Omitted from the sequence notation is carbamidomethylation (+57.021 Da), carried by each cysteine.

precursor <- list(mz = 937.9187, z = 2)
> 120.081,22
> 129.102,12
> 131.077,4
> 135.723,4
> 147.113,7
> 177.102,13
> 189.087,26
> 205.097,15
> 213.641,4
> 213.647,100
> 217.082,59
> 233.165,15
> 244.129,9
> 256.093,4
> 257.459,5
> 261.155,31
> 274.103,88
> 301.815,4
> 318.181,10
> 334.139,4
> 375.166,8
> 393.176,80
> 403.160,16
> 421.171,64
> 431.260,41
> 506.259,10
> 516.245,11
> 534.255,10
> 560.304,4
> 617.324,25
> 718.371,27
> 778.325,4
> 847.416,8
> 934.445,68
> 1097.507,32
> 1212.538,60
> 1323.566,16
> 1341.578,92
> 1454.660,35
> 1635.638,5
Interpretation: SEGFIEDYSETGEGINK
Match probability: 99%
Other possibilities: none in contention
Molecular formula: C80H119N19O33
Precursor error: +0.6 ppm
Share of listed intensity explained: 86%
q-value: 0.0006
Protein match: Small ribosomal subunit protein uS8 (rpsH, P73307)
Location: 42-58
Species: Synechocystis sp.
Order not shown by the fragments: S1-E2, G14-I15
Explained peaks: 147.113 y1 +K; 261.155 y2 +N; 431.260 y4 +GI; 560.304 y5 +E; 617.324 y6 +G; 718.371 y7 +T; 847.416 y8 +E; 934.445 y9 +S; 1097.507 y10 +Y; 1212.538 y11 +D; 1341.578 y12 +E; 1454.660 y13 +I; 217.082 b2 +SE; 274.103 b3 +G; 421.171 b4 +F; 534.255 b5 +I; 778.325 b7 +ED; 129.102 y1-H2O; 244.129 y2-NH3; 1323.566 y12-H2O; 256.093 b3-H2O; 403.160 b4-H2O; 516.245 b5-H2O; 189.087 a2; 393.176 a4; 506.259 a5; 177.102 internal GF-CO; 205.097 internal GF; 318.181 internal GFI; 334.139 internal EGF; 120.081 imm(F)

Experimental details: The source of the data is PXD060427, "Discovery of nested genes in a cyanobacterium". Sample: Synechocystis sp. PCC 6803. The digesting enzyme was trypsin. Instrument for these spectra: Q Exactive HF. Fragment m/z values are singly charged equivalents where a charge could be assigned, and as recorded otherwise.